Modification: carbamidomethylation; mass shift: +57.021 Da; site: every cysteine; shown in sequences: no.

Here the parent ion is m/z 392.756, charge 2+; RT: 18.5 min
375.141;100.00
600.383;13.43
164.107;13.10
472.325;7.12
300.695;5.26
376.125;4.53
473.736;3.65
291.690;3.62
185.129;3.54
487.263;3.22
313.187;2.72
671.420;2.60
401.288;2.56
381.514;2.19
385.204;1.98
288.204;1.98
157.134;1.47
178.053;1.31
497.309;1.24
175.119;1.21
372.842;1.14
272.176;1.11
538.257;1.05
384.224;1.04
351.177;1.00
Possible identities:
1. ALAQLLR: fair, 75%
2. ALQALLR: speculative, 15%
The peaks leave doubt about the order of one residue pair.
Ions assigned, taking the likeliest candidate: 600.383 y5+, 300.695 y5++, 185.129 b2+, 401.288 y3+, 288.204 y2+, 157.134 a2+, 497.309 b5+, 175.119 y1+, 384.224 b4+

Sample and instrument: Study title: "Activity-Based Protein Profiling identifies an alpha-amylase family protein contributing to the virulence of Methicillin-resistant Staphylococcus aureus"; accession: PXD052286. The biological source of the sample is Staphylococcus aureus. Recorded for this sample: strain: USA300 JE2; material: cells; medium: tryptic soy agar with 100 mM MgCl2; time: 24 h growth; extract: streptavidin enrichment of probe-labelled proteins. The protease here was trypsin. Acquired on LTQ Orbitrap with CID.